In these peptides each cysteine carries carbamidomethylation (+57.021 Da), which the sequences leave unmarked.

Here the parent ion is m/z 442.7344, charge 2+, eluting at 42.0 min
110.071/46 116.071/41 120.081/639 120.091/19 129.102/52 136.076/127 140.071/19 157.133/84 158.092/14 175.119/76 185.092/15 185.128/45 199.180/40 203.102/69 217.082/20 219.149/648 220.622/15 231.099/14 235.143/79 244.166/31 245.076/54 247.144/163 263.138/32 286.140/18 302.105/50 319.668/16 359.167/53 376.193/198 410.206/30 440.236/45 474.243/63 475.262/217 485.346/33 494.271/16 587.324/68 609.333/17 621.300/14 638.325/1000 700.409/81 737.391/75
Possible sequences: {"FVYVSNR": "near certain, 99%"}
Formula: C41H61N11O11
Monoisotopic mass: 883.4552 Da
Error: -1.1 ppm
Intensity explained: 78%
Bond coverage: 5 of 6
Source protein: 6-phosphogluconolactonase (BSQ49_03305, A0A3Q8CCM1)
Location: 253-259
Taxon: Liquorilactobacillus hordei
Neutral mass: 883.454 Da
Order not shown by the fragments: S5-N6
Assignments:
imm. F 120.081
imm. Y 136.076
y1-NH3 158.092
y1 175.119
a2 219.149
int VY-CO 235.143
b2 247.144
int VY 263.138
y5++ 319.668
y3-NH3 359.167
y3 376.193
b3 410.206
y4 475.262
y5-NH3 621.300
y5 638.325
y6 737.391

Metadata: The sample: organism: Liquorilactobacillus hordei; strain: TMW 1.1822; material: whole culture cells; treatment: none (single culture); time: 10 hour; medium: water kefir medium. Digestion enzyme: trypsin. Run on Q Exactive HF, fragmented with HCD.